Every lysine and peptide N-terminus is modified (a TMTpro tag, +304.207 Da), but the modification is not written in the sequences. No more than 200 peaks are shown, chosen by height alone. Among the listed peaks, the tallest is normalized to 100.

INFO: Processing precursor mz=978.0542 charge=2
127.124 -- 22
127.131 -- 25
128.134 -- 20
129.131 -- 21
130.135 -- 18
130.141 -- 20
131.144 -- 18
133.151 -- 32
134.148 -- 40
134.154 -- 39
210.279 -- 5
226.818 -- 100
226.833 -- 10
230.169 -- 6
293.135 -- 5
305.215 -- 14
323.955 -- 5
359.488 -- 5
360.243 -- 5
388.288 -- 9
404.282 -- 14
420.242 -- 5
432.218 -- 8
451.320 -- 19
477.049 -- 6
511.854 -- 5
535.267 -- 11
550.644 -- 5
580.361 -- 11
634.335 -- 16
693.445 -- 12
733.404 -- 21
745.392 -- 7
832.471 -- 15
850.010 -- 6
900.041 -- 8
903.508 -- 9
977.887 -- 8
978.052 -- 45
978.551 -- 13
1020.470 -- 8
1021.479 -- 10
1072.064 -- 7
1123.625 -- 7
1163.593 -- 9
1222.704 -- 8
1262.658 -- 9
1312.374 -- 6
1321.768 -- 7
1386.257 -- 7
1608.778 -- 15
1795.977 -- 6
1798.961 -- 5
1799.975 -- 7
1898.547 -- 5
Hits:
1. DDVVVAMEVLEK: 0.99
Modified residues: only the fixed ones
Error: -0.2 ppm
Explained intensity: 62%
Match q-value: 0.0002
From protein: DNA gyrase subunit A (gyrA, Q6MRR7)
Protein positions: 696-707
Protein's organism: Bdellovibrio bacteriovorus
Neutral mass: 1954.094 Da
Order not shown by the fragments: M7-E8
Explained peaks:
127.124,tag reporter
127.131,tag reporter
128.134,tag reporter
129.131,tag reporter
130.135,tag reporter
130.141,tag reporter
131.144,tag reporter
133.151,tag reporter
134.148,tag reporter
134.154,tag reporter
305.215,whole tag
420.242,b1
451.320,y1
535.267,b2
580.361,y2
634.335,b3
693.445,y3
733.404,b4
832.471,b5
903.508,b6
978.052,p++
978.551,p++ 13C
1123.625,y7
1163.593,b8
1222.704,y8
1262.658,b9
1321.768,y9

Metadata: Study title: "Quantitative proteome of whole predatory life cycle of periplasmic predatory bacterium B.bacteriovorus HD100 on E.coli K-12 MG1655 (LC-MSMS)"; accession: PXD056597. The sample was prepared from Bdellovibrio bacteriovorus HD100. The protein sample was treated with trypsin for digestion. Source instrument: Orbitrap Fusion Lumos.